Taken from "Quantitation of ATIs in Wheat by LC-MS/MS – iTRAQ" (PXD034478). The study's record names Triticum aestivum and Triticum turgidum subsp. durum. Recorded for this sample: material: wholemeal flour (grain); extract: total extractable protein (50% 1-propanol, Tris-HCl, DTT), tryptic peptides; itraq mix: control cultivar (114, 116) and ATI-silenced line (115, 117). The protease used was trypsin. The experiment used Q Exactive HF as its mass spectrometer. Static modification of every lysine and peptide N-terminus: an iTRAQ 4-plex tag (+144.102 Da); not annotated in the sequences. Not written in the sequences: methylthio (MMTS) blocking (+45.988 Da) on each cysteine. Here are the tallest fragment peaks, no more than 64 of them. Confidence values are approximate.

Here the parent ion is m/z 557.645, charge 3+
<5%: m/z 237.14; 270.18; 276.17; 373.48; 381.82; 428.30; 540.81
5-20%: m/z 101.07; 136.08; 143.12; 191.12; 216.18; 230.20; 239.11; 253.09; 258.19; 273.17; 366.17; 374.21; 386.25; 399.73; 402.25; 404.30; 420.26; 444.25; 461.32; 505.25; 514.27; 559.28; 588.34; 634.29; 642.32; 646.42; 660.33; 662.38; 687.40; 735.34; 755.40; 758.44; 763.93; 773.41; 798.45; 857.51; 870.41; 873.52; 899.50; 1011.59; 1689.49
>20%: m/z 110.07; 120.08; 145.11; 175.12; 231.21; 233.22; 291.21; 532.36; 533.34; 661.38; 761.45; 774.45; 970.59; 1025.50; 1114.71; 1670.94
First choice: LADDTIHDLLEK - 0.99
Elemental formula: C68[13C]6H123N17[15N]2O24 | Explained intensity: 35% | Backbone bonds with an ion: 10 of 11 | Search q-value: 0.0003 | Measured neutral mass: 1669.913 Da | Stretches of unproven order: A2-D3
Assigned peaks: 110.07 [H immonium], 145.11 [tag ion], 230.20 [a1], 258.19 [b1], 291.21 [y1], 366.17 [IHD internal], 402.25 [y2-18], 420.26 [y2], 444.25 [b3], 533.34 [y3], 559.28 [b4], 642.32 [b5-18], 646.42 [y4], 660.33 [b5], 755.40 [b6-18], 761.45 [y5], 773.41 [b6], 1011.59 [y7], 1025.50 [b8]
Likely also present: QLFQLVHEAGLK/3 at m/z 557.67, with 386.25 [b2], 404.30 [y2], 461.32 [y3], 532.36 [y4], 774.45 [b5], 798.45 [y6]